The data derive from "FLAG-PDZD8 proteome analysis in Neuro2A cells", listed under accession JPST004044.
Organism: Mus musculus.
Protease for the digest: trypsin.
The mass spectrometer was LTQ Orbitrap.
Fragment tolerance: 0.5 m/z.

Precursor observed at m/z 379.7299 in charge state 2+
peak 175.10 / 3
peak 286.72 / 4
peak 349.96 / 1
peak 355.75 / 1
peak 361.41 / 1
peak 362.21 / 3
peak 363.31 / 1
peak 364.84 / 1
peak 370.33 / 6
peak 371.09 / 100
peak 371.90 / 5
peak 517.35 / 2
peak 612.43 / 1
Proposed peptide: KASTVPR
Reliability: 0.60
Alternatives: something unlisted - 0.40
Neutral mass: 757.445 Da
Fragment annotation: 175.10: y1